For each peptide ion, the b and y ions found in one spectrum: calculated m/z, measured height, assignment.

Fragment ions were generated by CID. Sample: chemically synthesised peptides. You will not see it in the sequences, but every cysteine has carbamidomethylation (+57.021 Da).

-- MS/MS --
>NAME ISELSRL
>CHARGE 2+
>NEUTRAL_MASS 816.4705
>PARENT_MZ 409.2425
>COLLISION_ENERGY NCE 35
"mz","Relative","Ion"
"132.102","6.00","y(1)"
"201.123","96.00","b(2)"
"244.663","1.00","y(4)^2+"
"288.203","6.00","y(2)"
"309.184","4.00","y(5)^2+"
"330.166","14.00","b(3)"
"343.695","29.00","b(6)^2+"
"352.701","4.00","y(6)^2+"
"375.235","33.01","y(3)"
"443.250","12.00","b(4)"
"488.319","39.99","y(4)"
"530.282","2.00","b(5)"
"617.362","100.00","y(5)"
"686.383","27.00","b(6)"
"704.394","42.99","y(6)"

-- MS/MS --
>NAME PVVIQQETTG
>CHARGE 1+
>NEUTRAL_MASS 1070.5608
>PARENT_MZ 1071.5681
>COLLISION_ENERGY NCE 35
"mz","Relative","Ion"
"407.177","3.70","y(4)"
"409.281","9.88","b(4)"
"535.236","8.64","y(5)"
"537.340","25.93","b(5)"
"663.294","13.57","y(6)"
"665.398","33.33","b(6)"
"776.378","18.52","y(7)"
"794.441","88.87","b(7)"
"875.447","3.70","y(8)"
"895.488","71.58","b(8)"
"996.536","100.00","b(9)"

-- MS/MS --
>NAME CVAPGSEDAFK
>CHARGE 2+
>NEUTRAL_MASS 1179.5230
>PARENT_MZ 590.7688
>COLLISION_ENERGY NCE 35
"mz","Relative","Ion"
"260.106","27.00","b(2)"
"294.181","1.00","y(2)"
"331.143","56.01","b(3)"
"365.218","1.00","y(3)"
"425.701","6.00","y(8)^2+"
"461.219","6.00","y(9)^2+"
"480.245","2.00","y(4)"
"485.218","2.00","b(5)"
"572.250","11.00","b(6)"
"701.292","2.00","b(7)"
"753.341","4.00","y(7)"
"816.319","2.00","b(8)"
"850.394","100.00","y(8)"
"887.356","1.00","b(9)"
"921.431","58.01","y(9)"
"1034.425","3.00","b(10)"

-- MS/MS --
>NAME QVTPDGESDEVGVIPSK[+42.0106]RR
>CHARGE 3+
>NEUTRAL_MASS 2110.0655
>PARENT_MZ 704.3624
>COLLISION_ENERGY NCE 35
"mz","Relative","Ion"
"228.134","2.38","b(2)"
"329.182","3.57","b(3)"
"343.209","2.38","y(5)^2+"
"399.751","4.76","y(6)^2+"
"477.796","2.38","y(8)^2+"
"527.330","5.95","y(9)^2+"
"591.851","10.72","y(10)^2+"
"649.365","1.19","y(11)^2+"
"685.410","2.38","y(5)"
"692.881","75.00","y(12)^2+"
"757.402","3.57","y(13)^2+"
"785.913","38.11","y(14)^2+"
"798.494","4.76","y(6)"
"843.426","9.53","y(15)^2+"
"891.953","100.00","y(16)^2+"
"942.477","85.76","y(17)^2+"
"992.011","1.19","y(18)^2+"

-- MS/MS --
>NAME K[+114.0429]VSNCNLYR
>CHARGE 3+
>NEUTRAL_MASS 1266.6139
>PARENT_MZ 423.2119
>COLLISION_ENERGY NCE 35
"mz","Relative","Ion"
"175.119","15.00","y(1)"
"215.126","2.00","b(3)^2+"
"226.137","3.00","y(3)^2+"
"272.148","6.00","b(4)^2+"
"283.158","8.00","y(4)^2+"
"338.182","100.00","y(2)"
"342.214","27.00","b(2)"
"352.163","48.00","b(5)^2+"
"363.174","15.00","y(5)^2+"
"409.185","40.99","b(6)^2+"
"429.246","4.00","b(3)"
"451.266","64.99","y(3)"
"463.711","28.00","y(7)^2+"
"465.727","68.99","b(7)^2+"
"513.245","4.00","y(8)^2+"
"543.289","17.00","b(4)"
"547.258","4.00","b(8)^2+"
"565.309","37.01","y(4)"
"703.319","5.00","b(5)"
"725.340","1.00","y(5)"
"817.362","3.00","b(6)"

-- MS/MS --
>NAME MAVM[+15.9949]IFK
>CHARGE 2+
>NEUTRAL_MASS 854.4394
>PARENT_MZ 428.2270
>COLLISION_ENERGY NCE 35
"mz","Relative","Ion"
"147.113","6.00","y(1)"
"203.085","31.01","b(2)"
"294.181","11.00","y(2)"
"302.153","7.00","b(3)"
"327.188","5.00","y(5)^2+"
"362.707","1.00","y(6)^2+"
"407.265","4.00","y(3)"
"449.189","3.00","b(4)"
"554.301","18.01","y(4)"
"562.273","7.00","b(5)"
"653.369","100.00","y(5)"
"709.341","13.00","b(6)"
"724.406","72.02","y(6)"